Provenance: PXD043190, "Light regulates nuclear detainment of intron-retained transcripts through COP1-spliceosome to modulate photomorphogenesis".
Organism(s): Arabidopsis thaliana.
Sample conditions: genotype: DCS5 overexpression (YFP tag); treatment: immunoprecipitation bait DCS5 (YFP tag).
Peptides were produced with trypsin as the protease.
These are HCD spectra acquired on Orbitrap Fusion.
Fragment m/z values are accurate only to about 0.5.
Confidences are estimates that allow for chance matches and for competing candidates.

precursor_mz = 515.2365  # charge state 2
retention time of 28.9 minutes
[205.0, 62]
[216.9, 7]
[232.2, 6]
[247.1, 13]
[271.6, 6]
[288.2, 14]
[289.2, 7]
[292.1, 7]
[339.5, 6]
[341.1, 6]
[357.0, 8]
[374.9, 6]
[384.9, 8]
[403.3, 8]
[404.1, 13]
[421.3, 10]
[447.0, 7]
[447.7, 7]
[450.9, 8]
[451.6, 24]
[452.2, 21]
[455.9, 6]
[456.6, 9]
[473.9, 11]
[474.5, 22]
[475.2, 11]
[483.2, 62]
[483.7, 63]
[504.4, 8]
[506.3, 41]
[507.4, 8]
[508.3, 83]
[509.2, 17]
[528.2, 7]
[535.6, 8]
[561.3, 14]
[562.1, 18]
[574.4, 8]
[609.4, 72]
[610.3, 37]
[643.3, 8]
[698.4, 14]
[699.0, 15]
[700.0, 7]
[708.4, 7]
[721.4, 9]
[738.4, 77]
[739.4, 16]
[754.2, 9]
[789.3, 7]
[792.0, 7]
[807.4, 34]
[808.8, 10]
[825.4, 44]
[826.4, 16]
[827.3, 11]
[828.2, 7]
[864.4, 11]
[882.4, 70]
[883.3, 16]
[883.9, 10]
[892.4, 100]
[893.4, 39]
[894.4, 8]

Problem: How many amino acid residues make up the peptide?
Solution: The peptide has 9 residues.

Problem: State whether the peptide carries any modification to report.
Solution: Yes. What should be reported: oxidation on M1.

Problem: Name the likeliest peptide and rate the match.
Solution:
1. M[+15.9949]GSETGYLR, firm

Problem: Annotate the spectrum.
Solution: 288.2 (y2), 508.3 (y4), 609.4 (y5), 738.4 (y6), 825.4 (y7), 882.4 (y8), 205.0 (b2), 292.1 (b3), 421.3 (b4), 721.4 (y6-NH3), 864.4 (y8-H2O), 506.3 (precursor-H2O^2), 509.2 (y4 M+1), 610.3 (y5 M+1), 739.4 (y6 M+1), 826.4 (y7 M+1), 883.3 (y8 M+1)

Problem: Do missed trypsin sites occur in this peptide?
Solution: Zero missed sites.

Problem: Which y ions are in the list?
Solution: y2, y4, y5, y6, y7 and y8.

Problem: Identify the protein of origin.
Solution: La protein 1 (LA1, Q93ZV7), residues 336 to 344.

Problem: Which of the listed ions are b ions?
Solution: b2, b3 and b4.